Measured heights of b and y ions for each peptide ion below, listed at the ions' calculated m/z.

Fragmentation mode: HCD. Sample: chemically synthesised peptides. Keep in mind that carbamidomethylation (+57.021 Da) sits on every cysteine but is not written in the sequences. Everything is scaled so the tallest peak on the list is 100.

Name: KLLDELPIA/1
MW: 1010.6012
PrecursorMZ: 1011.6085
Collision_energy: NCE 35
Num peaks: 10
203.1390 4 y2+
242.1863 12 b2+
300.1918 40 y3+
355.2704 33 b3+
413.2758 9 y4+
470.2973 38 b4+
599.3399 47 b5+
712.4240 100 b6+
809.4767 13 b7+
922.5608 10 b8+

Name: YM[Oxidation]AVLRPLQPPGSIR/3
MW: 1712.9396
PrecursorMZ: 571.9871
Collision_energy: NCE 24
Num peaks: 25
175.1190 1 y1+
265.1583 1 y5++
311.1060 19 b2+
313.6847 13 y6++
375.7020 1 b6++
382.1431 7 b3+
432.2565 1 y4+
480.7704 1 b8++
481.2115 3 b4+
482.7823 1 y9++
529.3093 4 y5+
544.7997 15 b9++
560.8329 5 y10++
593.3260 2 b10++
594.2956 1 b5+
617.3749 21 y11++
626.3621 16 y6+
666.9092 18 y12++
702.4277 100 y13++
750.3967 1 b6+
754.4206 1 y7+
775.9454 7 y14++
960.5335 1 b8+
964.5574 1 y9+
1088.5922 3 b9+

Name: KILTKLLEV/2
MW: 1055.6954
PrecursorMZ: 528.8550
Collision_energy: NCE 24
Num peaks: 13
118.0863 11 y1+
242.1863 22 b2+
247.1288 12 y2+
355.2704 9 b3+
456.3181 27 b4+
470.3155 60 b8++
584.4130 4 b5+
601.3920 8 y5+
697.4971 9 b6+
702.4396 20 y6+
810.5811 21 b7+
815.5237 100 y7+
928.6077 57 y8+

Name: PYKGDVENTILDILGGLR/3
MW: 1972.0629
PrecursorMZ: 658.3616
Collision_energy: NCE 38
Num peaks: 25
175.1190 14 y1+
261.1234 6 b2+
281.1370 1 b5++
288.2030 2 y2+
345.2245 6 y3+
389.2183 7 b3+
395.1925 4 b7++
402.2459 53 y4+
446.2398 2 b4+
452.2140 8 b8++
502.7378 9 b9++
515.3300 50 y5+
561.2667 9 b5+
628.4141 47 y6+
660.3351 8 b6+
673.3353 3 b12++
743.4410 69 y7+
789.3777 11 b7+
856.5251 100 y8+
903.4207 10 b8+
969.6091 15 y9+
1004.4683 17 b9+
1070.6569 4 y10+
1117.5524 4 b10+
1345.6635 4 b12+